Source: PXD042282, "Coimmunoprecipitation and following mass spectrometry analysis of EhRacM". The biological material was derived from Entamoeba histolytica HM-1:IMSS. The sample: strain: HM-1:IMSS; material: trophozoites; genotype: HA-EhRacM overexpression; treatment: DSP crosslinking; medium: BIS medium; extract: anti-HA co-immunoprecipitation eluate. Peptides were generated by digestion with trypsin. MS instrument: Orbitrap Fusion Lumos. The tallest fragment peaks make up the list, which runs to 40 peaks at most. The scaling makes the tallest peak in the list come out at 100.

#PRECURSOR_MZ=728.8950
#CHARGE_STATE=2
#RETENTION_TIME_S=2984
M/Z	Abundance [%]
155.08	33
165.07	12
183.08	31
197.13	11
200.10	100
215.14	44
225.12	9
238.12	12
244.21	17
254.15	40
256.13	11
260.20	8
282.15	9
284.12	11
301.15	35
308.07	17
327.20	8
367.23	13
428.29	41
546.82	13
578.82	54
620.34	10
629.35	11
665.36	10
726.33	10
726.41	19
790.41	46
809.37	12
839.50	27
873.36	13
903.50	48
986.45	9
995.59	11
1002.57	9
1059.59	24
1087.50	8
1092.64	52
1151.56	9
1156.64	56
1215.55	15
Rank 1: AQTPGVLSQM(+15.99)PALK (prob. 99%)
Modifications: oxidation on M10; Calculated mass: 1455.7756 Da; Error: -0.1 ppm; Cleavages seen: 8 of 13; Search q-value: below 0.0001; Residues the ladder does not order: A1-Q2, S8-M10, P11-A12, L13-K14
Labelled peaks: y2 = 260.20, y4 = 428.29, y7 = 790.41, y8 = 903.50, y9 = 1002.57, y10 = 1059.59, y11 = 1156.64, y11++ = 578.82, y12++ = 629.35, b2 = 200.10, b3 = 301.15, y7-CH4SO = 726.41, y8-CH4SO = 839.50, y10-CH4SO = 995.59, y11-CH4SO = 1092.64, y11-CH4SO++ = 546.82, y12-H2O++ = 620.34, b2-NH3 = 183.08, b3-NH3 = 284.12, int(PG) = 155.08, int(TPG-H2O) = 238.12, int(PGV) = 254.15, int(TPG) = 256.13, int(PGVL) = 367.23